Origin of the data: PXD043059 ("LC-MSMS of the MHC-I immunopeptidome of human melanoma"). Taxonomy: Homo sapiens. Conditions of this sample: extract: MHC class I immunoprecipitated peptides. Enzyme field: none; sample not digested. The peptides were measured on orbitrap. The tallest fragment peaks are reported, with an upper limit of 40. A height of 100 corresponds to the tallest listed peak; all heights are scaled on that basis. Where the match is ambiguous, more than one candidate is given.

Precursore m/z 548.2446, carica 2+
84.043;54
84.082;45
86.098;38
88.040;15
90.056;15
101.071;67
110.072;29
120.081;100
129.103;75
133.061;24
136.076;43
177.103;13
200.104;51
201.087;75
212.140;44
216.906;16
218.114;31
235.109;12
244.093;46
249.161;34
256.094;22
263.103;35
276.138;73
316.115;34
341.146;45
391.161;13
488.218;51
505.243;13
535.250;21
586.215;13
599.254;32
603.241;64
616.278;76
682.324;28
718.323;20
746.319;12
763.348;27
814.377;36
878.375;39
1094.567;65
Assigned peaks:
ion	m/z
Imm-Q-NH3	84.043
Imm-K-NH3	84.082
Imm-D	88.040
y1	90.056
Imm-Q	101.071
Imm-F	120.081
y2-H2O	200.104
y2-NH3	201.087
b2-CH4SO	212.140
y2	218.114
b2	276.138
y3-NH3	316.115
int(PDQ)	341.146
int(DQF)	391.161
b4	488.218
b5-NH3	599.254
int(PDQFD)	603.241
b5	616.278
b6-NH3	746.319
b6	763.348
b7-CH4SO	814.377
b7	878.375
Suggested sequence: KM(+15.99)PDQFDQA (confidence 0.99)
Mods: oxidation on M2
Share of listed intensity explained: 65%
Cleavages seen: 6 of 8
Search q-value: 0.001
From protein: Unconventional myosin-X (MYO10, Q9HD67)
Location: 643-651
Organism: Homo sapiens